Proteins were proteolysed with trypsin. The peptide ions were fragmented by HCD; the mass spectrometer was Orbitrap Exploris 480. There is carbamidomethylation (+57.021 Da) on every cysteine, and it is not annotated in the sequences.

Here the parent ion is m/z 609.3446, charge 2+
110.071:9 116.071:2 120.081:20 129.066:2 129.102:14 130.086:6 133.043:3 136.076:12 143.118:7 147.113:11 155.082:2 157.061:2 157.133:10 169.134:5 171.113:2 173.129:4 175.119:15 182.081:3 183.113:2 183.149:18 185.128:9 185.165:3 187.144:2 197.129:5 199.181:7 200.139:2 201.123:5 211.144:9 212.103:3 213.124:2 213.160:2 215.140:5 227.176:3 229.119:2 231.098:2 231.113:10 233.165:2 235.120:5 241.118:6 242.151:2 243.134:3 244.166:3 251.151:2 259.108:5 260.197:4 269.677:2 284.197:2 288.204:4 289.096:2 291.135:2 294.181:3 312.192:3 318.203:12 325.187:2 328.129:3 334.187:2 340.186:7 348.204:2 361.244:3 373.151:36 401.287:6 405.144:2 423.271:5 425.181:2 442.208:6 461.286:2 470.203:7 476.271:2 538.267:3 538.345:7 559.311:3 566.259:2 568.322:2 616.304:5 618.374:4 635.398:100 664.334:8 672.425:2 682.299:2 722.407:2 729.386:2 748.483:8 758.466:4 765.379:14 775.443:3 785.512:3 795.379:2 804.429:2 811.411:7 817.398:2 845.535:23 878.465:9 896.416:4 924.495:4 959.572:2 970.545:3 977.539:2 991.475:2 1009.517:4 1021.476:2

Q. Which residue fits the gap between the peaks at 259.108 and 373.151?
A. Observed difference: 114.043. Matching residue: asparagine (N). Residue mass: 114.043.

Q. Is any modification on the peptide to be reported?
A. Yes, as follows: cyclisation to pyroglutamate on the N-terminus.

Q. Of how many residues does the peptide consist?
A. The peptide has 10 residues.

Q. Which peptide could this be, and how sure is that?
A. (-17.03)-QFNPLPHLIR (confidence 99%)

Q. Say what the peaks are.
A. 175.119 is y(1); 288.204 is y(2); 401.287 is y(3); 538.345 is y(4); 635.398 is y(5); 318.203 is y(5)^2; 748.483 is y(6); 845.535 is y(7); 423.271 is y(7)^2; 959.572 is y(8); 259.108 is b(2); 373.151 is b(3); 470.203 is b(4); 817.398 is b(7); 618.374 is y(5)-NH3; 566.259 is b(5)-NH3; 231.113 is a(2); 442.208 is a(4); 183.149 is internal PL-CO; 199.181 is internal LI-CO; 211.144 is internal PL; 212.103 is internal NP; 227.176 is internal LI; 235.120 is internal PH; 251.151 is internal HL; 325.187 is internal NPL; 348.204 is internal LPH; 461.286 is internal LPHL; 110.071 is imm H; 120.081 is imm F

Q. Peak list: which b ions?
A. b2, b3, b4 and b7.

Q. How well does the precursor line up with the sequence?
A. Referenced to the computed m/z of 609.3431, the error is +2.4 ppm.